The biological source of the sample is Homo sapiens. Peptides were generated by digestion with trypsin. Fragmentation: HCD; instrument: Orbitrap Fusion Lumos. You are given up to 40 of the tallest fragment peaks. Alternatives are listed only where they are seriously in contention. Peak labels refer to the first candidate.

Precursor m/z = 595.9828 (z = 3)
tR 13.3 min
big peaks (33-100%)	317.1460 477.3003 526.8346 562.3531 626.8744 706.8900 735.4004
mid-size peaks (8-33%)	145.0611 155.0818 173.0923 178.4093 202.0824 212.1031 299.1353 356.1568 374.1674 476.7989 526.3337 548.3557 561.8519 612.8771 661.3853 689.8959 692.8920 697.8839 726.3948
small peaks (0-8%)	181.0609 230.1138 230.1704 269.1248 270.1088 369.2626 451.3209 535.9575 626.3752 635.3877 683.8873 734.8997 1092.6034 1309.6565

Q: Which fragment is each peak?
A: 317.15 y(4), 374.17 y(5), 369.26 b(1)++, 477.30 b(3)++, 526.83 b(4)++, 562.35 b(5)++, 626.87 b(6)++, 706.89 b(7)++, 735.40 b(8)++, 145.06 y(2)-H2O, 202.08 y(3)-H2O, 299.14 y(4)-H2O, 356.16 y(5)-H2O, 697.88 b(7)-H2O++, 726.39 b(8)-H2O++, 155.08 int(GP), 212.10 int(GPG), 269.12 int(GPGG)

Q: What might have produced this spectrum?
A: [TMTpro]-K[TMTpro]TDVAEC[Carbamidomethyl]GPGGS
Posterior probability: 99%

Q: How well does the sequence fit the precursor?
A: The m/z calculates to 595.9814, so the error is +2.3 ppm.